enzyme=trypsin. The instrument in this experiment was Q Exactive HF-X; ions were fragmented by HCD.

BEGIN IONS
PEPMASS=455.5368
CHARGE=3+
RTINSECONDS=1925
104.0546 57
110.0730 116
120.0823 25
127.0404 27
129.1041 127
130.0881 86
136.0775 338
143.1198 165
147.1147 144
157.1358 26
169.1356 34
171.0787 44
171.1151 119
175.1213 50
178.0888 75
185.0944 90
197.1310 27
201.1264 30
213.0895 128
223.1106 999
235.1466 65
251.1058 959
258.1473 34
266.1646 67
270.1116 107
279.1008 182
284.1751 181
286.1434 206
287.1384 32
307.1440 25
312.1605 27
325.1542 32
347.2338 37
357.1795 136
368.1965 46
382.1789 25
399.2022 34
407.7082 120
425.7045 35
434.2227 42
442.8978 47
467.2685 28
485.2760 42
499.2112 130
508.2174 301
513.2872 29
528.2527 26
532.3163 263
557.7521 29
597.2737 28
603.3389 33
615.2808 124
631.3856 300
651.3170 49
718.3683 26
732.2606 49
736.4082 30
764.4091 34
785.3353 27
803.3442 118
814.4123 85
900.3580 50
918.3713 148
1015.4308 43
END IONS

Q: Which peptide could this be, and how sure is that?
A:
- SYVPDGMSEDHK - confident

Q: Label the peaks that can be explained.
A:
- y1, 147.1147
- y2, 284.1751
- y3, 399.2022
- y4, 528.2527
- y5, 615.2808
- y7, 803.3442
- y8, 918.3713
- y9, 1015.4308
- y9^2, 508.2174
- y10^2, 557.7521
- b2, 251.1058
- y1-H2O, 129.1041
- y1-NH3, 130.0881
- y2-H2O, 266.1646
- y3-NH3, 382.1789
- y5-H2O, 597.2737
- y7-H2O, 785.3353
- y8-H2O, 900.3580
- y9-H2O^2, 499.2112
- a2, 223.1106
- int(VP-CO), 169.1356
- int(PD-CO), 185.0944
- int(VP), 197.1310
- int(PD), 213.0895
- int(PDG), 270.1116
- int(VPD), 312.1605
- immonium M, 104.0546
- immonium H, 110.0730
- immonium Y, 136.0775

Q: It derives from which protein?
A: Glucosamine-6-phosphate deaminase (nagB, A0A9Q3SZ62, Leuconostoc gasicomitatum), residues 92 to 103.

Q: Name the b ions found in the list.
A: b2.

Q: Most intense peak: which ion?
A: m/z 223.1106: a2, the first 2 residues (SY), charge 1+, minus CO.